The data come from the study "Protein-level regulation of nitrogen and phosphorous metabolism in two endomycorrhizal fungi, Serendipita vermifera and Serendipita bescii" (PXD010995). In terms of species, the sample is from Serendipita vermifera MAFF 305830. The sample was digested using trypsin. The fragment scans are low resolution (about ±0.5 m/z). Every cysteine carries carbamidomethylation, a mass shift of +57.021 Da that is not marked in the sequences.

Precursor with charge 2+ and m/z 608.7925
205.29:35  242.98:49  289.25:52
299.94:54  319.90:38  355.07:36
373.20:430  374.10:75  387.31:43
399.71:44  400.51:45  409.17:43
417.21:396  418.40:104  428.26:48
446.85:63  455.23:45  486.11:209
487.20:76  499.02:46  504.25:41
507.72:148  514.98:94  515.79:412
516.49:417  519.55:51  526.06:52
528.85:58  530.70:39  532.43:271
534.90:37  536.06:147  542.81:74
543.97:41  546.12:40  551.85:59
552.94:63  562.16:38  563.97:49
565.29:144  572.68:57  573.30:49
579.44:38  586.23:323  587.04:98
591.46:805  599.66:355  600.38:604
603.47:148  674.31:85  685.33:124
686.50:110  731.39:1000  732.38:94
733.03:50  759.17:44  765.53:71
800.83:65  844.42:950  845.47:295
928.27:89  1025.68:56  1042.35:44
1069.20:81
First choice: DAWIQADQNR
ID confidence: 99%
Mods: none
Elemental formula: C51H77N17O18
Theoretical neutral mass: 1215.5632 Da
Share of listed intensity explained: 52%
Precursor neutral mass: 1215.570 Da
Stretches of unproven order: D1-A2
Peak labels: 731.39 (y6), 844.42 (y7), 373.20 (b3), 515.79 (y8^2), 417.21 (y3), 599.66 (prec-18^2), 845.47 (y7 iso1), 532.43 (y4), 486.11 (b4), 603.47 (y5), 685.33 (b6), 418.40 (y3 iso1), 732.38 (y6 iso1), 928.27 (b8), 487.20 (b4 iso1), 374.10 (b3 iso1), 289.25 (y2), 1042.35 (b9), 355.07 (b3-18)